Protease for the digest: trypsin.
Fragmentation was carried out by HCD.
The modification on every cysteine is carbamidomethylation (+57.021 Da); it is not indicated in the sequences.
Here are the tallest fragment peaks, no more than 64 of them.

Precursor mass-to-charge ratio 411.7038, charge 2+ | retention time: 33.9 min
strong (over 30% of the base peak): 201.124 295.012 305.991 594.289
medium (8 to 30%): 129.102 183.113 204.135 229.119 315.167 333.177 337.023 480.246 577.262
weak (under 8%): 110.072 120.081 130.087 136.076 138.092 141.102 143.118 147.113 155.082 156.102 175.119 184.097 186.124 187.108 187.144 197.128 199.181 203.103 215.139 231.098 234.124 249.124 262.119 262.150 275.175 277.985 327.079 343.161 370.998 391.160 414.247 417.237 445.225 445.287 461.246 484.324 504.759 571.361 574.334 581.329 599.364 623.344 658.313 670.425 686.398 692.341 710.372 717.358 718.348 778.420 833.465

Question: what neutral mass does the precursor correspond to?
821.393 Da; that is (m/z − 1.00728) times 2.

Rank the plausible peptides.
- DLNFQ[Deamidated]GK: 99%

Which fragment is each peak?
y1 (147.11), y2 (204.14), y3 (333.18), y4 (480.25), y5 (594.29), b2 (229.12), b3 (343.16), y1-H2O (129.10), y1-NH3 (130.09), y2-H2O (186.12), y2-NH3 (187.11), y5-NH3 (577.26), a2 (201.12), a3 (315.17), internal NF-CO (234.12), internal NF (262.12), internal NFQ[Deamidated] (391.16), immonium F (120.08)

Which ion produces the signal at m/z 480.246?
The ion y4 gives the peak at m/z 480.246; it corresponds to the last 4 residues (FQGK), charge 1+.

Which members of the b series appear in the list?
b2 and b3.

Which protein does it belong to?
Phosphatidylinositol 4-phosphate 5-kinase-like protein 1 (PIP5KL1, Q5T9C9), residues 244 to 250.

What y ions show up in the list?
y1, y2, y3, y4 and y5.